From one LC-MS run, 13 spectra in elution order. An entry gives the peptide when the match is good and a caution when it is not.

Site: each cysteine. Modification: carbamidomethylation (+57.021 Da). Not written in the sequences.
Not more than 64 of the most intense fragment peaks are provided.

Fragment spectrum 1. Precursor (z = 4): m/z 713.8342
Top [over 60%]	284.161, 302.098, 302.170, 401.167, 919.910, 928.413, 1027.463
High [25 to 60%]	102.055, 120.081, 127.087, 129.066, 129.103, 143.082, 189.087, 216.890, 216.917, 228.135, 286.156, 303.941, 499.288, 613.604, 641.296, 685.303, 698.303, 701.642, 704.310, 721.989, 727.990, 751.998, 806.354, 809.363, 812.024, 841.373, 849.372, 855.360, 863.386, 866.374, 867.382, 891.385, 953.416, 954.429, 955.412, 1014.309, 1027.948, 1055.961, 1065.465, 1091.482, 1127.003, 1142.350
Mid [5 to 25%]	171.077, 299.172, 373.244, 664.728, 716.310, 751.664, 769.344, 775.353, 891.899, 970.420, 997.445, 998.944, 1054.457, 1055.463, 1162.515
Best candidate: TSIVQAAAGGGTGGGSNN[Deamidated]GKTPVCHQCHK [fair, 70%]; TSIVQAAAGGGTGGGSN[Deamidated]NGKTPVCHQCHK [speculative, 15%]; other [speculative, 15%]
Assigned peaks, assuming the first: y1-H2O (129.10) | b2-H2O (171.08) | b2 (189.09) | b3-H2O (284.16) | int(VQA) (299.17) | b3 (302.17) | y17 3+ (613.60) | y20 3+ (685.30) | y21 3+ (704.31) | y22 3+ (727.99) | y23 3+ (751.66) | y23 3+ M+1 (752.00) | y24 3+ (775.35) | y16 2+ (891.39) | y17 2+ (919.91) | y18 2+ (970.42) | y19 2+ (998.94) | y20 2+ (1027.46) | y21 2+ (1055.96) | y8 (1065.47) | y22 2+ (1091.48) | y23 2+ (1127.00) | y24 2+ (1162.52)

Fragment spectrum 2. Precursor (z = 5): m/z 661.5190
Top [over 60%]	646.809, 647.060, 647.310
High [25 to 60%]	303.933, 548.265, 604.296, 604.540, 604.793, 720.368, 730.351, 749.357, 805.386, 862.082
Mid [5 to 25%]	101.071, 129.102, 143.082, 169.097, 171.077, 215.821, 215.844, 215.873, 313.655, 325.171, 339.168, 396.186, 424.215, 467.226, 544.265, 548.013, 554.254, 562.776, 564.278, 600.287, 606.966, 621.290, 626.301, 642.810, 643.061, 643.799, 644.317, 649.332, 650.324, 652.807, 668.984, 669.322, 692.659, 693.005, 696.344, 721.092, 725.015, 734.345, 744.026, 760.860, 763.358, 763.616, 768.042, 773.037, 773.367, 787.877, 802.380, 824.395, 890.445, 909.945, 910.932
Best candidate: VGPP[Oxidation]GPAGAP[Oxidation]GP[Oxidation]AGPAGEP[Oxidation]GKEGP[Oxidation]PGLRGDP[Oxidation]GSHGR [speculative, 20%]; VGP[Oxidation]PGPAGAP[Oxidation]GP[Oxidation]AGPAGEP[Oxidation]GKEGPP[Oxidation]GLRGDP[Oxidation]GSHGR [speculative, 20%]; other [tentative, 60%]
Assigned peaks, assuming the first: a2 (129.10) | y6 2+ (313.66) | int(P[Oxidation]GPA) (339.17) | int(P[Oxidation]GPAG) (396.19) | b5 (424.22) | int(P[Oxidation]GPAGA) (467.23) | y11 2+ (562.78) | y18 3+ (606.97) | y6 (626.30) | b8 (649.33) | y20 3+ (668.98) | y20 3+ M+1 (669.32) | y21 3+ (692.66) | y14 2+ (696.34) | b9 (720.37) | y22 3+ (725.02) | y23 3+ (744.03) | y15 2+ (760.86) | y25 3+ (805.39) | y26 3+ (824.40) | y27 3+ (862.08) | b11 (890.45) | y18 2+ (909.95)

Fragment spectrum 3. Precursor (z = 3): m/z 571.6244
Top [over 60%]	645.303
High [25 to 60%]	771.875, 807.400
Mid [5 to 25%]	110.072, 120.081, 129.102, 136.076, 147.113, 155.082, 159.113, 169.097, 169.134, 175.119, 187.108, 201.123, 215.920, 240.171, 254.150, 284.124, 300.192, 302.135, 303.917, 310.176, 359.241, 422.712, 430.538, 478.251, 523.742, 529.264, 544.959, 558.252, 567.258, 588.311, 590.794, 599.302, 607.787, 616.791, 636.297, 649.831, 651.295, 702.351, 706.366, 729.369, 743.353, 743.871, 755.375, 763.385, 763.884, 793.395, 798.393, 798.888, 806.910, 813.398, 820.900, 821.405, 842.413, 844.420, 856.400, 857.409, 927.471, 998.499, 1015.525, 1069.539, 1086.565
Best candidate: VSDLTQ[Ammonia-loss]AANKNNDALR [tentative, 55%]; VSDLTQAAN[Ammonia-loss]KNNDALR [speculative, 15%]; other [speculative, 30%]
Assigned peaks, assuming the first: a2 (159.11) | b2-H2O (169.10) | y1 (175.12) | b2 (187.11) | b3-H2O (284.12) | b3 (302.14) | y3 (359.24) | y5 (588.31) | y11-NH3 2+ (590.79) | y11 2+ (599.30) | y12 2+ (649.83) | y6 (702.35) | y13 2+ (706.37) | y14-NH3 2+ (755.38) | y14 2+ (763.88) | y15-H2O 2+ (798.39) | y15-NH3 2+ (798.89) | y15 2+ (807.40) | y8-NH3 (927.47) | y9-NH3 (998.50) | y9 (1015.53) | y10-NH3 (1069.54) | y10 (1086.57)

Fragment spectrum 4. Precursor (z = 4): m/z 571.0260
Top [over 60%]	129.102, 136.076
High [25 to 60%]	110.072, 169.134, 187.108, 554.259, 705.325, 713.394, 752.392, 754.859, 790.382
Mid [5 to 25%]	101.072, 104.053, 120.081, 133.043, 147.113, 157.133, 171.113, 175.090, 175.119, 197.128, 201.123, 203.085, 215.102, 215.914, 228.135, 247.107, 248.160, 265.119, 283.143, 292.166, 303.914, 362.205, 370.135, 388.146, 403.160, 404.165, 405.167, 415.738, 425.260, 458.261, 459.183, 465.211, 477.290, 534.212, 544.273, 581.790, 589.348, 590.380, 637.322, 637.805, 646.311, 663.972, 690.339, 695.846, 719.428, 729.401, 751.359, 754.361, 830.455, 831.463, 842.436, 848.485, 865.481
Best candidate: YKPVCN[Deamidated]QVECHLYLNQSK [fair, 70%]; YKPVCNQVECHLYLNQSK picked at isotope +1 [speculative, 10%]; YKPVCNQ[Deamidated]VECHLYLNQSK [speculative, 5%]
Assigned peaks, assuming the first: immonium Q (101.07) | immonium H (110.07) | y1-H2O (129.10) | immonium C(cam) (133.04) | immonium Y (136.08) | y1 (147.11) | b2 (292.17) | y3 (362.21) | y9 2+ (581.79) | y10 2+ (646.31) | y16 3+ (663.97) | y11 2+ (695.85) | y12-NH3 2+ (751.36) | y6 (752.39) | y7 (865.48)

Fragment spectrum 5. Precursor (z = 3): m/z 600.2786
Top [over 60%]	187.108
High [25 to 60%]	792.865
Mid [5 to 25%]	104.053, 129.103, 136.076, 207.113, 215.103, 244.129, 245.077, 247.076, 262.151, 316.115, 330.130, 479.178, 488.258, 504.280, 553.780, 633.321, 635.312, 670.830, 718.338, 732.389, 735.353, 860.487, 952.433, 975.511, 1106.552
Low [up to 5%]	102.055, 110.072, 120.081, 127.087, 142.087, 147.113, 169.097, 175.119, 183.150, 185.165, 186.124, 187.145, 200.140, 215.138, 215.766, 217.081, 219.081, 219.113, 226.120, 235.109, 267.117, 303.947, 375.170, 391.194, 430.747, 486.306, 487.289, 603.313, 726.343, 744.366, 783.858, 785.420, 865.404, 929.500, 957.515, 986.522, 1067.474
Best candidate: DVDEAYMN[Deamidated]KVELESR [firm, 99%]
Assigned peaks: immonium E (102.06) | immonium M (104.05) | immonium Y (136.08) | y1 (175.12) | a2 (187.11) | int(AY-CO) (207.11) | b2 (215.10) | int(ES) (217.08) | int(MN[Deamidated]-CO) (219.08) | int(AY) (235.11) | y4-NH3 2+ (244.13) | int(DE) (245.08) | int(MN[Deamidated]) (247.08) | y2 (262.15) | int(DEA) (316.12) | b3 (330.13) | int(MN[Deamidated]K) (375.17) | y3 (391.19) | y7 2+ (430.75) | int(DEAY) (479.18) | y8 2+ (488.26) | y4 (504.28) | y9 2+ (553.78) | y5 (633.32) | y10 2+ (635.31) | y11 2+ (670.83) | y12-H2O 2+ (726.34) | y6 (732.39) | y12 2+ (735.35) | y13-H2O 2+ (783.86) | y13 2+ (792.87) | y7 (860.49) | y8 (975.51) | y9 (1106.55)

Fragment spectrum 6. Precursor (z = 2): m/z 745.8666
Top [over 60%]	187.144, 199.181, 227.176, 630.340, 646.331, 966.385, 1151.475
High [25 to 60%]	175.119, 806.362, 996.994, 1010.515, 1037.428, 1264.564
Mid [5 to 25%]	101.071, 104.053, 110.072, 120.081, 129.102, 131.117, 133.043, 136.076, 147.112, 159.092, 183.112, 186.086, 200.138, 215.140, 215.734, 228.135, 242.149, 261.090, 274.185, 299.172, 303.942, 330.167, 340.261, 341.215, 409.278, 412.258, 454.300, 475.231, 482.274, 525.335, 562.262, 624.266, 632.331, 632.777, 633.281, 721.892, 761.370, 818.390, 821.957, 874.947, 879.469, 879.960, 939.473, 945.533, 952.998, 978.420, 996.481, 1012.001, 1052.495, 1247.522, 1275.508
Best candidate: ILLNACCPGW[Dioxidation]VR [good, 90%]
Assigned peaks: immonium C(cam) (133.04) | immonium W (159.09) | y1 (175.12) | int(NA) (186.09) | a2 (199.18) | int(LN-CO) (200.14) | b2 (227.18) | int(LN) (228.14) | y2 (274.19) | int(LNA) (299.17) | b3 (340.26) | int(LLNA) (412.26) | b4 (454.30) | y3-NH3 (475.23) | b5 (525.34) | y10-NH3 2+ (624.27) | y10 2+ (632.78) | y10 2+ M+1 (633.28) | y5 (646.33) | y6 (806.36) | y7 (966.39) | y8 (1037.43) | y9 (1151.48) | y10-NH3 (1247.52) | y10 (1264.56)

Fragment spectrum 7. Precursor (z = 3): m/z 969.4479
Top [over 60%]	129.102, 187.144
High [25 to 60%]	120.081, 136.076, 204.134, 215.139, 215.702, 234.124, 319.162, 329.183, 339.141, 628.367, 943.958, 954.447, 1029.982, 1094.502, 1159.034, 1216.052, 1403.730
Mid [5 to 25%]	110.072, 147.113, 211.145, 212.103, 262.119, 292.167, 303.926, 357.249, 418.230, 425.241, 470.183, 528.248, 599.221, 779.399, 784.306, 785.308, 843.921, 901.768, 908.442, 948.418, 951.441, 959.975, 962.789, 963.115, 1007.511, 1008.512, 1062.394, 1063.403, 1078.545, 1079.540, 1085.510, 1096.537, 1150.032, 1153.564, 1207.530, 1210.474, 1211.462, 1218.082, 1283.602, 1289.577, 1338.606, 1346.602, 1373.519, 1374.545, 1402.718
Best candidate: TLNFNEEGDAEEAMVDNW[Dioxidation]RPAQPLK [fair, 65%]; TLNFNEEGDAEEAM[Dioxidation]VDNWRPAQPLK [speculative, 15%]; other [speculative, 20%]
Assigned peaks, assuming the first: immonium F (120.08) | y1-H2O (129.10) | y1 (147.11) | a2 (187.14) | b2 (215.14) | b3 (329.18) | y3 (357.25) | y13 2+ (779.40) | y14 2+ (843.92) | y15 2+ (908.44) | y16 2+ (943.96) | y18 2+ (1029.98) | y19-H2O 2+ (1085.51) | y19 2+ (1094.50) | y20-H2O 2+ (1150.03) | y20 2+ (1159.03) | y21-NH3 2+ (1207.53) | y21 2+ (1216.05) | y22 2+ (1289.58) | y23 2+ (1346.60)

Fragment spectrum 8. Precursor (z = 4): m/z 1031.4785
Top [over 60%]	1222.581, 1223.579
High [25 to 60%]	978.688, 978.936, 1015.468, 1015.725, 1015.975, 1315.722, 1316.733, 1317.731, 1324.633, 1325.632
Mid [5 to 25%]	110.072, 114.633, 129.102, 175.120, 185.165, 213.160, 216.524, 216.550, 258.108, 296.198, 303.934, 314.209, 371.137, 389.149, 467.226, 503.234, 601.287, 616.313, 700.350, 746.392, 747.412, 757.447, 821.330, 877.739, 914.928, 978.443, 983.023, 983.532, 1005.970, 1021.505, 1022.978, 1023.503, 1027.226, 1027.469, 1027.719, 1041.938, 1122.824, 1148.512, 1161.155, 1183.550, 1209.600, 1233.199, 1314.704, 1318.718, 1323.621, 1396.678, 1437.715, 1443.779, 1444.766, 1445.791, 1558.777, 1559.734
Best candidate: LVTISKDPYEACDGAHALVICTEW[Dioxidation]DM[Oxidation]FKELDYER [speculative, 35%]; other [fair, 65%]
Assigned peaks: immonium H (110.07) | y1 (175.12) | a2 (185.17) | b2 (213.16) | b3-H2O (296.20) | b3 (314.21) | y3 (467.23) | b7 (757.45) | y21 3+ (877.74) | b17 2+ (914.93) | y32 4+ (978.44) | y32 4+ M+1 (978.69) | y32 4+ M+2 (978.94) | p-NH3 4+ (1027.23) | p-NH3 4+ M+1 (1027.47) | p-NH3 4+ M+2 (1027.72) | y15 2+ (1041.94) | y27 3+ (1122.82) | y28 3+ (1161.16) | y18 2+ (1183.55)

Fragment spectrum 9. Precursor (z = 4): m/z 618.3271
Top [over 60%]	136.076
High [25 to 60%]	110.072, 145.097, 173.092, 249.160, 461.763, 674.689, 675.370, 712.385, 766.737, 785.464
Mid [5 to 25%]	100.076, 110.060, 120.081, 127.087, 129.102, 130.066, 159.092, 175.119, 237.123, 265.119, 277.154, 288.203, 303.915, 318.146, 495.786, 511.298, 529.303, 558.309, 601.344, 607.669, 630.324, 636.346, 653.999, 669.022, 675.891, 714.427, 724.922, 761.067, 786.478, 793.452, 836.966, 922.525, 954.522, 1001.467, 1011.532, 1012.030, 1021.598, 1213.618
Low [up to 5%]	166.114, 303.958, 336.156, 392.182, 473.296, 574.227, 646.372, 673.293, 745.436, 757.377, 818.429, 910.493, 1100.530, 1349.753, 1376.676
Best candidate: ATYLN[Deamidated]SFSHVGTGIVHAINNVVR [good, 90%]
Assigned peaks: immonium H (110.07) | immonium F (120.08) | immonium Y (136.08) | a2 (145.10) | b2 (173.09) | y1 (175.12) | int(TY-CO) (237.12) | int(YL-CO) (249.16) | int(TY) (265.12) | int(YL) (277.15) | b3-H2O (318.15) | b3 (336.16) | int(YLN[Deamidated]) (392.18) | y8 2+ (461.76) | y9 2+ (511.30) | y15 3+ (529.30) | y16 3+ (558.31) | y5 (601.34) | y18 3+ (636.35) | y19 3+ (674.69) | y20 3+ (712.39) | y6 (714.43) | y14 2+ (724.92) | y21 3+ (766.74) | y7 (785.46) | y15 2+ (793.45) | y16 2+ (836.97) | y17 2+ (910.49) | y8 (922.53) | y19 2+ (1011.53) | y19 2+ M+1 (1012.03) | y9 (1021.60)

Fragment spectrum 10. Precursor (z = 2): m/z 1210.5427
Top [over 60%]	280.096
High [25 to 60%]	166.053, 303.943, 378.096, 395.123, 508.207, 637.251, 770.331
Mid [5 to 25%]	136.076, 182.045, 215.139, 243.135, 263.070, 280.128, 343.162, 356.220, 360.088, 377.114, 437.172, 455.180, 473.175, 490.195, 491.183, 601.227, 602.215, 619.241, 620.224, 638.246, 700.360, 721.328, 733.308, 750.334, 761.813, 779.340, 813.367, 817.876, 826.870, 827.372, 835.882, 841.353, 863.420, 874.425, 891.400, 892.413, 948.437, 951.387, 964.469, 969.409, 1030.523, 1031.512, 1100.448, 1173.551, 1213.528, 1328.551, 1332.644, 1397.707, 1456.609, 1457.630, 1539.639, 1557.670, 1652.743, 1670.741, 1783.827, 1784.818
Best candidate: EENLSMHQMLDQTLLELN[Deamidated]NM[Oxidation] [firm, 98%]
Assigned peaks: y1 (166.05) | int(TL) (215.14) | int(LE) (243.14) | y2-NH3 (263.07) | y2 (280.10) | int(LN[Deamidated]N) (343.16) | int(LLE) (356.22) | y3-H2O (377.11) | y3-NH3 (378.10) | y3 (395.12) | y4-H2O (490.20) | y4-NH3 (491.18) | y4 (508.21) | y5-H2O (619.24) | y5-NH3 (620.22) | y5 (637.25) | y6-NH3 (733.31) | y6 (750.33) | b13-H2O 2+ (770.33) | b13 2+ (779.34) | b14-H2O 2+ (826.87) | b14-NH3 2+ (827.37) | b14 2+ (835.88) | b7 (841.35) | y7 (863.42) | b15 2+ (892.41) | b16-NH3 2+ (948.44) | b8-H2O (951.39) | y8 (964.47) | b8 (969.41) | b9 (1100.45) | b10 (1213.53) | b11 (1328.55) | b12 (1456.61) | b13-H2O (1539.64) | b13 (1557.67) | b14-H2O (1652.74) | b14 (1670.74) | b15 (1783.83) | b15 M+1 (1784.82)

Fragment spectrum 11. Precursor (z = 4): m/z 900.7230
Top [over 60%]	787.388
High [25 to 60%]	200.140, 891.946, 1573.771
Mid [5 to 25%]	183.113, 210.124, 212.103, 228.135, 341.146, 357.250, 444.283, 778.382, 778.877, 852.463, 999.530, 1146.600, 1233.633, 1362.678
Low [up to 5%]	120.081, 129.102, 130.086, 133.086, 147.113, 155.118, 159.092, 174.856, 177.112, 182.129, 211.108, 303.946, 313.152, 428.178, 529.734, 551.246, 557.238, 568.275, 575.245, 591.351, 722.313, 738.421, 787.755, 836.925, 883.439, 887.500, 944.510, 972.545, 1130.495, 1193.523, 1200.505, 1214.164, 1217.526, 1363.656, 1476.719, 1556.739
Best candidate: NRGSNMFNHLSAVSESIAALGWIAVSPKPGPYVK picked at isotope +2 [tentative, 60%]; other [tentative, 40%]
Assigned peaks: immonium F (120.08) | y1-H2O (129.10) | y1-NH3 (130.09) | y1 (147.11) | immonium W (159.09) | b9 2+ (529.73) | y9 (972.55) | y24 2+ (1214.16)

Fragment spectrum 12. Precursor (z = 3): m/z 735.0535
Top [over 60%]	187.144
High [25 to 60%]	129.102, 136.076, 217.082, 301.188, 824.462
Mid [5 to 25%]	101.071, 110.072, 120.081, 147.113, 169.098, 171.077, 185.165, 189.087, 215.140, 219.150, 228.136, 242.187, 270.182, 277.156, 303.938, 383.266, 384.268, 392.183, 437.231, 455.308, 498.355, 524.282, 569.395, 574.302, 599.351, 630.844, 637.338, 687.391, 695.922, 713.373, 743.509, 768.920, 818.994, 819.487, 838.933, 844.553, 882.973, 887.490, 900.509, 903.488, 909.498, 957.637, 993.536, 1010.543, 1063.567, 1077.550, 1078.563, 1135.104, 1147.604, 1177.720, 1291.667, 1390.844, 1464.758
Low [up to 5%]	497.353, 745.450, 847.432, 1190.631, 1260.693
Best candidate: TDSDM[Oxidation]FVNVGYLTELLLKK picked at isotope +1 [firm, 99%]
Assigned peaks: immonium F (120.08) | y1-H2O (129.10) | immonium Y (136.08) | y1 (147.11) | a2 (189.09) | b2 (217.08) | y12 2+ (695.92) | y6 (743.51) | y13 2+ (745.45) | y14 2+ (818.99) | y7 (844.55) | y8 (957.64) | y17 2+ (993.54) | y10 (1177.72) | y12 (1390.84)

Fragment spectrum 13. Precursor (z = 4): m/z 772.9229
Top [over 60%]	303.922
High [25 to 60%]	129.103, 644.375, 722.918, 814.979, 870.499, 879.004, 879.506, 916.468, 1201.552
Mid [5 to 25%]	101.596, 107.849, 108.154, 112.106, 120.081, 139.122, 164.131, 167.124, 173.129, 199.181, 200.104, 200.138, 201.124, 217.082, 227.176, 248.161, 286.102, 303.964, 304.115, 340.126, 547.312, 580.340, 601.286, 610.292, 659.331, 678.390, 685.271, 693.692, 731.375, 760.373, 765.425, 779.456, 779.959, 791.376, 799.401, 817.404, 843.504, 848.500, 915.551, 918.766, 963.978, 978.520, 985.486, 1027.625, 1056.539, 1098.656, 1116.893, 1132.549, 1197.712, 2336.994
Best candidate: FFNHLSAVSESIQALGW[Trp->Kynurenin]VALAAKPGPFVK [good, 85%]; other [speculative, 15%]
Assigned peaks: immonium F (120.08) | y1-H2O (129.10) | int(LS-CO) (173.13) | int(QA) (200.10) | int(AK) (200.14) | int(LS) (201.12) | int(SE) (217.08) | int(SES-H2O) (286.10) | int(SES) (304.12) | b11-H2O 2+ (601.29) | b11 2+ (610.29) | y6 (644.38) | b5 (659.33) | y14 2+ (722.92) | y15 2+ (779.46) | y15 2+ M+1 (779.96) | b7-H2O (799.40) | y16 2+ (814.98) | b7 (817.40) | y8 (843.50) | y17-NH3 2+ (870.50) | y17 2+ (879.00) | y17 2+ M+1 (879.51) | b8 (916.47) | b9-H2O (985.49) | y10 (1027.63) | y11 (1098.66) | b10 (1132.55) | y12 (1197.71) | b11-H2O (1201.55)

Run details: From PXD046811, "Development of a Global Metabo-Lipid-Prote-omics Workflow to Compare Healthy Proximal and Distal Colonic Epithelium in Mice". The analysed material came from Mus musculus. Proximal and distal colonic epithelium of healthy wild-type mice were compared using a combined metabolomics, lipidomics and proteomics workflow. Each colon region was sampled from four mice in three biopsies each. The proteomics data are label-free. Conditions of this sample: genotype: wild type; health: healthy. Proteolysis: trypsin. Instrument: Q Exactive HF-X; fragmentation: HCD.